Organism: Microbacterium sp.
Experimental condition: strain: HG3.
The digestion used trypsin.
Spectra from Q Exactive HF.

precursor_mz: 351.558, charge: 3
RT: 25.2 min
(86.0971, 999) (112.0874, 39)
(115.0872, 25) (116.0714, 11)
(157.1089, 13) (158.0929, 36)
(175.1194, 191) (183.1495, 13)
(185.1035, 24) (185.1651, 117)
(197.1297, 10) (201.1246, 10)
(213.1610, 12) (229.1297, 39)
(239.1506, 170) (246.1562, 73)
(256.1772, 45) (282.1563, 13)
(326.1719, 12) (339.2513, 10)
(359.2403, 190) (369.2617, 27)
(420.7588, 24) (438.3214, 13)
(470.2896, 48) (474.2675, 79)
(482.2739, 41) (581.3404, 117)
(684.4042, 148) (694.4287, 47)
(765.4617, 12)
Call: IVRPIDIAR
Confidence: secure, 99%
PTMs: none | Formula: C47H85N15O12 | Share of listed intensity explained: 84% | Source protein: MarR family transcriptional regulator (NMQ05_01215, A0ACD4B6U1) | Position in protein: 69-77
Fragment ions: 86.0971 = immonium L/I; 175.1194 = y1; 359.2403 = y3; 684.4042 = y6; 185.1651 = a2; 474.2675 = y4; 246.1562 = y2; 470.2896 = y8++; 694.4287 = b6; 256.1772 = internal-VR; 482.2739 = internal-RPID; 112.0874 = immonium R-NH3; 229.1297 = y2-NH3; 158.0929 = y1-NH3; 369.2617 = b3; 420.7588 = y7++; 157.1089 = y1-H2O; 326.1719 = internal-PID; 213.1610 = b2